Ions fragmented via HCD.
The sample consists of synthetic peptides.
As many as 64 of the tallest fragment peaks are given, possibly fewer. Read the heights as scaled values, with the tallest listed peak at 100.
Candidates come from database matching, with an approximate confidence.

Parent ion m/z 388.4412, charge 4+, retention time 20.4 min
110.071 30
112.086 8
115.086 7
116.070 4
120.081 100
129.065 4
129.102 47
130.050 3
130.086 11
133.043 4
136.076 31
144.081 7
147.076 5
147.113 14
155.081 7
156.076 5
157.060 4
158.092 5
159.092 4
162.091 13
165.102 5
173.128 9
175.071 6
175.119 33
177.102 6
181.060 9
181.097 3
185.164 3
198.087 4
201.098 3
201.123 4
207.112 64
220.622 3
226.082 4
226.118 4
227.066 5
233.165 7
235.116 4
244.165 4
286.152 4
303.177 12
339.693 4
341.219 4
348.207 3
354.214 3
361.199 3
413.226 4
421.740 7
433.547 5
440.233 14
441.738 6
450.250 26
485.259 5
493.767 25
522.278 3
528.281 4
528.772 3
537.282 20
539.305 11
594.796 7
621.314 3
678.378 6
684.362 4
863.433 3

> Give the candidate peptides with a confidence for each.
SFQDSSGFRVHQR (confidence 99%)

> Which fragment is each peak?
175.119 (y1); 303.177 (y2); 440.233 (y3); 220.622 (y3^2); 539.305 (y4); 348.207 (y5^2); 421.740 (y6^2); 450.250 (y7^2); 493.767 (y8^2); 537.282 (y9^2); 594.796 (y10^2); 158.092 (y1-17); 286.152 (y2-17); 522.278 (y4-17); 678.378 (y5-17); 339.693 (y5-17^2); 413.226 (y6-17^2); 441.738 (y7-17^2); 528.281 (y9-18^2); 528.772 (y9-17^2); 207.112 (a2); 147.076 (internal SS-28); 157.060 (internal SS-18); 175.071 (internal SS); 361.199 (internal GFR); 110.071 (immonium H); 112.086 (immonium R-17); 120.081 (immonium F)

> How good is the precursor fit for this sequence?
Computed m/z 388.4419, giving -1.9 ppm error.

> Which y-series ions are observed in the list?
y1, y2, y3, y4, y5, y6, y7, y8, y9 and y10.